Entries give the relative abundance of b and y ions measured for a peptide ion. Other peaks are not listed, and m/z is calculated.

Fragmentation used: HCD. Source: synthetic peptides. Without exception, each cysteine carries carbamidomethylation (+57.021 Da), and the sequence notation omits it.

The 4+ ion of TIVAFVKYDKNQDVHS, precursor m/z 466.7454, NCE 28
106.05	70	y1
215.14	270	b2
243.11	140	y2
314.21	10	b3
342.18	150	y3
350.16	20	y6^2
411.87	10	y10^3
414.20	40	y7^2
444.89	10	y11^3
457.20	40	y4
471.72	20	y8^2
493.91	260	y12^3
517.59	360	y13^3
550.61	999	y14^3
553.25	80	y9^2
585.26	40	y5
588.31	80	y15^3
617.30	210	y10^2
666.83	160	y11^2
699.31	40	y6
740.36	340	y12^2
775.88	310	y13^2
825.42	30	y14^2
827.40	30	y7
942.43	10	y8
1105.49	30	y9
1233.59	10	y10

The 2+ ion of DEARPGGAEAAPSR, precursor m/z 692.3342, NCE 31
472.22	143	b4
570.30	999	y12^2
634.82	714	y13^2
912.45	428	y10

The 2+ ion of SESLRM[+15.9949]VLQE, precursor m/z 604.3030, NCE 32
148.06	160	y1
217.08	420	b2
276.12	190	y2
304.11	110	b3
360.67	170	b6^2
396.21	699	y6^2
410.21	60	b7^2
452.75	170	y7^2
573.30	90	b5
720.33	240	b6
791.41	320	y6
819.40	739	b7
904.49	310	y7
932.49	999	b8
991.52	220	y8
1060.55	120	b9

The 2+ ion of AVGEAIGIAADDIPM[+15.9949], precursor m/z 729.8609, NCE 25
166.05	140	y1
263.11	999	y2
357.18	10	b4
428.21	20	b5
541.30	50	b6
598.32	40	b7
711.40	70	b8
748.32	20	y7
782.44	20	b9
853.48	20	b10
1083.53	60	b12
1196.62	60	b13
1293.67	20	b14

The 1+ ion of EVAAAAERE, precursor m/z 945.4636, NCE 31
229.12	30	b2
300.16	80	b3
304.16	290	y2
371.19	110	b4
433.20	40	y3
442.23	130	b5
513.27	100	b6
575.28	40	y5
642.31	40	b7
646.32	30	y6
798.41	250	b8
816.42	999	y8